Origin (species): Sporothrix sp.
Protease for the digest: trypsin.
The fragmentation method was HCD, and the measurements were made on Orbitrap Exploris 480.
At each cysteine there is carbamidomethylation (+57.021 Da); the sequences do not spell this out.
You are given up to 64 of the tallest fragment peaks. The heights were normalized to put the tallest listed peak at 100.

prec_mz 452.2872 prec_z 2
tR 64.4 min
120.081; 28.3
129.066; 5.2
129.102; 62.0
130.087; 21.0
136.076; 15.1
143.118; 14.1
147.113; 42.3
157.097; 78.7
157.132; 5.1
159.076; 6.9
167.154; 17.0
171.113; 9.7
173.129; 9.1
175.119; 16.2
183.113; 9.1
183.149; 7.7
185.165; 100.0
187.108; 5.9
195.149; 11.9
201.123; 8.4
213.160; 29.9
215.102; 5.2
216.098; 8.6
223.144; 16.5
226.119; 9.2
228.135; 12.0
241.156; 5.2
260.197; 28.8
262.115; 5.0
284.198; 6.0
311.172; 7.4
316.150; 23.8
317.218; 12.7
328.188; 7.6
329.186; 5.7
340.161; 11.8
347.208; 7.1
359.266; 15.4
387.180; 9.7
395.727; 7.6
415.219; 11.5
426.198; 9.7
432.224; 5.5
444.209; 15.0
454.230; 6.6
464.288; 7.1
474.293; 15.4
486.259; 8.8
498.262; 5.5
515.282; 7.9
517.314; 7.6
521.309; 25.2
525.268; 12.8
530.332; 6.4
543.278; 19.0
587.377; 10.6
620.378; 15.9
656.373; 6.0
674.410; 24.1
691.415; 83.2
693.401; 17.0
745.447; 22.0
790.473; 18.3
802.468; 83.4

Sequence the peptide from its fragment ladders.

The precursor sits at m/z 452.2872 with charge 2+, so the neutral mass is 902.560 Da.

y-ion ladder, read starting at the C-terminus, from H2O plus a proton (19.018):
y1 147.113: +128.095 = K
y2 260.197: +113.084 = L/I
y3 317.218: +57.021 = G
y4 464.288: +147.070 = F
y5 521.309: +57.021 = G
y6 620.378: +99.069 = V
y7 691.415: +71.037 = A
From the final y ion to the whole peptide (MH+): 212.15 = perhaps L/I + V (order unknown)

With a proton (1.007) as the starting point, the b ladder from the N-terminus reads:
b2 213.160: +212.153 = perhaps L/I + V (order unknown)
b3 284.198: +71.038 = A

Reading, N- to C-terminus: (212.153 Da)AVGFGLK (unresolved stretches are given as masses). L stands for leucine or isoleucine, which have the same mass.

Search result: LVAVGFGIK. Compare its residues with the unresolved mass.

- LV: calculated 212.152, observed 212.153
Calculated mass 902.559 Da; observed 902.560 Da.

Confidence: confident, 99%
Matched peaks: a(2) at 185.165, y(7) at 691.415, y(1)-H2O at 129.102, y(1) at 147.113, b(2) at 213.160, y(2) at 260.197, immonium F at 120.081, y(5) at 521.309, y(1)-NH3 at 130.087, y(6) at 620.378, y(3) at 317.218, internal AVG at 228.135, b(2)-H2O at 195.149, y(4) at 464.288, b(3) at 284.198